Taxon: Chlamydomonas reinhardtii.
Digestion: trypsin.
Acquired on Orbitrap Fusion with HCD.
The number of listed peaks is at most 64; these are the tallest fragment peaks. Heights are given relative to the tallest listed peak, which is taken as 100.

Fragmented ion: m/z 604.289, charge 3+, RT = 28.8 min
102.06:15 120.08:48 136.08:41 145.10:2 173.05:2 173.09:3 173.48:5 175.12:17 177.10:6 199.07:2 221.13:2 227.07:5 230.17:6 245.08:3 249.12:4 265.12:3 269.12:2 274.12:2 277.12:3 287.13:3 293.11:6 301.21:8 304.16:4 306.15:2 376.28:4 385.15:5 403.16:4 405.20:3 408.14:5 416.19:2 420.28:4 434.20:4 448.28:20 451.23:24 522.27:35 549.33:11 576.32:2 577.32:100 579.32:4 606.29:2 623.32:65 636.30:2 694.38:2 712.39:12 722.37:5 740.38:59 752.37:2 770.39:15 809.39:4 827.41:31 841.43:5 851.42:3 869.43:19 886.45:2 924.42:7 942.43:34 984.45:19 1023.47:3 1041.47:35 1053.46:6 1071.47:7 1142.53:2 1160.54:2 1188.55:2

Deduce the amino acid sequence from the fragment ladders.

The 3+ precursor at m/z 604.289 corresponds to a neutral mass of 1809.845 Da.

y series | from C-terminus | start H2O + H+ (19.018):
y1 175.12: +156.10 = R
y2 304.16: +129.04 = E
y3 451.23: +147.07 = F
y4 522.27: +71.04 = A
y5 623.32: +101.05 = T
y6 770.39: +147.07 = F
y7 827.41: +57.02 = G
y8 942.43: +115.02 = D
y9 1071.47: +129.04 = E
Step from the last y ion to MH+: 739.38 = an unresolved gap

b ions read from the N-terminal end; the starting point is a proton (1.007):
b1 301.21: +300.20 = A with the terminal +229.16
b2 448.28: +147.07 = F
b3 577.32: +129.04 = E
b4 740.38: +163.06 = Y
b5 869.43: +129.05 = E
b6 984.45: +115.02 = D
b7 1041.47: +57.02 = G
b8 1188.55: +147.08 = F

Answer: the peptide is [+229.1629]-AFEYEDGFTAFER, with calculated mass 1809.841 Da.

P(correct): 0.99
Fragment assignments: 175.12 y1, 304.16 y2, 451.23 y3, 522.27 y4, 623.32 y5, 770.39 y6, 827.41 y7, 942.43 y8, 1071.47 y9, 301.21 b1, 448.28 b2, 577.32 b3, 740.38 b4, 869.43 b5, 984.45 b6, 1041.47 b7, 1188.55 b8, 287.13 y2-NH3, 434.20 y3-NH3, 606.29 y5-NH3, 752.37 y6-H2O, 809.39 y7-H2O, 405.20 y7-H2O++, 924.42 y8-H2O, 1053.46 y9-H2O, 722.37 b4-H2O, 851.42 b5-H2O, 1023.47 b7-H2O, 420.28 a2, 549.33 a3, 712.39 a4, 841.43 a5, 1160.54 a8, 145.10 internal-TA-CO, 173.05 internal-DG, 173.09 internal-TA, 221.13 internal-FT-CO, 227.07 internal-ED-H2O, 245.08 internal-ED, 249.12 internal-FT, 265.12 internal-EY-CO, 277.12 internal-FE, 293.11 internal-EY, 306.15 internal-GFT, 408.14 internal-YED, 102.06 immonium E, 120.08 immonium F, 136.08 immonium Y, 230.17 intact tag